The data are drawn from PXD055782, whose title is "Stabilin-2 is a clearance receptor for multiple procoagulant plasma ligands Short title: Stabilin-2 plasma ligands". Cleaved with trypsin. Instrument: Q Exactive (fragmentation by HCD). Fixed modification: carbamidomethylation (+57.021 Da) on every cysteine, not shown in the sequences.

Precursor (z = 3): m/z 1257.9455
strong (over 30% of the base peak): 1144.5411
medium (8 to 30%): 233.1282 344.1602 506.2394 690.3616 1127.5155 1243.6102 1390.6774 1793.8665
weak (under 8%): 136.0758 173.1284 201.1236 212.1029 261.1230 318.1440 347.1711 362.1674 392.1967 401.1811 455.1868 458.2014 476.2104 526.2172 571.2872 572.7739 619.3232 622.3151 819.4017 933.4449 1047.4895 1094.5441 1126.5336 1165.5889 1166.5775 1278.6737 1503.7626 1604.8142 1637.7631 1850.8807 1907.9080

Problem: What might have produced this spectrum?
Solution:
  SLLEETNLGHALDEDGVGGPYTIFVPNNEALNNMK - 99%

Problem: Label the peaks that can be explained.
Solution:
1144.5411 y10
1390.6774 y12
1243.6102 y11
1127.5155 y10-NH3
233.1282 int. PY-CO
506.2394 y4
1793.8665 b17
690.3616 y6
619.3232 y5
1907.9080 b19
1278.6737 b12
212.1029 int. PN
201.1236 b2
1503.7626 y13
572.7739 y10^2
1126.5336 y10-H2O
1850.8807 b18
933.4449 y8
173.1284 a2
1165.5889 b11
622.3151 y11^2
261.1230 int. PY
455.1868 int. PNNE
1637.7631 b15
1047.4895 y9
392.1967 y3
1094.5441 b10
819.4017 y7
1604.8142 y14
318.1440 int. GPY
136.0758 imm. Y

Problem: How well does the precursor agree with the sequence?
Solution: We calculate m/z 1257.9439, so the error is +1.3 ppm.

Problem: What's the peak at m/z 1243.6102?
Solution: The peak at m/z 1243.6102 comes from y11, that is, the last 11 residues (VPNNEALNNMK), charge 1+.

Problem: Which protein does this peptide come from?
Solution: Stabilin-2 (STAB2, Q8WWQ8), residues 533 to 567.